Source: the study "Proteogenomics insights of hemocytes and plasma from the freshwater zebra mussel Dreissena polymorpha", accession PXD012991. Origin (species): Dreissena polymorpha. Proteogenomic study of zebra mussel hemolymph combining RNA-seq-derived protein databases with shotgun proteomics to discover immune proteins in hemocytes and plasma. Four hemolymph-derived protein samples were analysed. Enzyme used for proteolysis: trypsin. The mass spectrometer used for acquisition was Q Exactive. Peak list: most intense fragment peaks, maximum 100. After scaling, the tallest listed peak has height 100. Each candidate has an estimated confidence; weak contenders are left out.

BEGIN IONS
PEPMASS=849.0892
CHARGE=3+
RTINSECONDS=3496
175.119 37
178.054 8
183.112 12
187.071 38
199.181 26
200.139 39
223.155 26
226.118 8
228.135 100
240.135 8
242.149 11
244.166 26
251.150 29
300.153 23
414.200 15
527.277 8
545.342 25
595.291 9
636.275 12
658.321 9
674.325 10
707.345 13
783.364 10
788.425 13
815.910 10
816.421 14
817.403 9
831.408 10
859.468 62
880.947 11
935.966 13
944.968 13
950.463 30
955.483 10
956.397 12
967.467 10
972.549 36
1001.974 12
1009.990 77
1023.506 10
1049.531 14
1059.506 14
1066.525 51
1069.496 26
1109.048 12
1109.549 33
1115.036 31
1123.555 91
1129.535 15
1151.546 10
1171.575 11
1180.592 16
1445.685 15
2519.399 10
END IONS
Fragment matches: b2 187.071, IN-28 internal 200.139, IN internal 228.135, b3 300.153, b4 414.200, b5 527.277, y4 545.342, b6 658.321, y6 788.425, y13^2 815.910, y7 859.468, y15-17^2 935.966, y8 972.549, y16^2 1009.990, y17^2 1066.525, y18-17^2 1115.036, y18^2 1123.555, y19-17^2 1171.575
Hits:
#1 DAINLMQERENQMIAQDRLEK, probability 0.99
PTMs: none
Molecular formula: C104H177N33O37S2
Precursor error: +1.3 ppm
Intensity explained: 54%
Precursor neutral mass: 2544.246 Da
Order not fixed by the main ion series: D1-A2, Q7-E8, R9-M13, Q16-D17, R18-K21